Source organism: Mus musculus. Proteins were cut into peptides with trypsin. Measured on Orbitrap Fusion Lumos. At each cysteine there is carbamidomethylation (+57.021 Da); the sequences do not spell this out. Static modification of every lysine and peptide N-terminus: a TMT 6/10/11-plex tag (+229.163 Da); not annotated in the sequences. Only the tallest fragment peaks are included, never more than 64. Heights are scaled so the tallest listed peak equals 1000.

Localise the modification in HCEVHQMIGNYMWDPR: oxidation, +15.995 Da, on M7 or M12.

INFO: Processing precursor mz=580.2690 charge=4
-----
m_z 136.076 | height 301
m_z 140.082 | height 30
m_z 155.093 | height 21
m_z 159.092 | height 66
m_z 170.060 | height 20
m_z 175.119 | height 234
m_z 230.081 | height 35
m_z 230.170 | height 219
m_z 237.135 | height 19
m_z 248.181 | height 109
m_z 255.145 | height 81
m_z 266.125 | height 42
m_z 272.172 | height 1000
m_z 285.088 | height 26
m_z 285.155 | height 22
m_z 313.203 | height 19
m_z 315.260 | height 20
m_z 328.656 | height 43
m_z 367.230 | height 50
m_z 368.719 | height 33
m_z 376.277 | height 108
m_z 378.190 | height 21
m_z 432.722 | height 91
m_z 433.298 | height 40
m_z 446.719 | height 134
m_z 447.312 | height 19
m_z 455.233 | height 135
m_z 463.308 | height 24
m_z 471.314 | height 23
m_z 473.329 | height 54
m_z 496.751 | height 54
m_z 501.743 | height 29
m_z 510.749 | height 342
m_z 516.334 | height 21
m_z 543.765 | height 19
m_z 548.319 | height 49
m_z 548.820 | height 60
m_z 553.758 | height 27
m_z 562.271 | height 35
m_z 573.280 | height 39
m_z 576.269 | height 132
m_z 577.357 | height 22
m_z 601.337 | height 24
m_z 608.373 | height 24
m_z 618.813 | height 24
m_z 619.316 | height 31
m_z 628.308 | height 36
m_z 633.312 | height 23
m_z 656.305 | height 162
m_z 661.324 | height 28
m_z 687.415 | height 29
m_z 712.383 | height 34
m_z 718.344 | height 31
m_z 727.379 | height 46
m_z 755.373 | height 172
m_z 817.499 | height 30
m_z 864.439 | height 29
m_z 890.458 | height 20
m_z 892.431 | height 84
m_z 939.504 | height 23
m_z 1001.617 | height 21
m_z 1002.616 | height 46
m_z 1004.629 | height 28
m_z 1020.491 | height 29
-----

When tested against b9^2+ at 661.324 and b10^2+ at 718.344, the placement at M12 holds and the placement at M7 does not. The position is M12, as in HCEVHQMIGNYM[Oxidation]WDPR.

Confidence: 99%
Fragment annotation: y1 = 175.12, y2 = 272.17, y4 = 573.28, b1 = 367.23, b3 = 656.31, b3^2+ = 328.66, b4 = 755.37, b4^2+ = 378.19, b5 = 892.43, b5^2+ = 446.72, b6 = 1020.49, b6^2+ = 510.75, b7^2+ = 576.27, b9^2+ = 661.32, b10^2+ = 718.34, y2-NH3 = 255.15, b6-H2O^2+ = 501.74, a3 = 628.31, a4 = 727.38, a5 = 864.44, internal-VH = 237.14, internal-HQ = 266.13, internal-IGN = 285.16, immonium Y = 136.08, immonium W = 159.09, whole tag = 230.17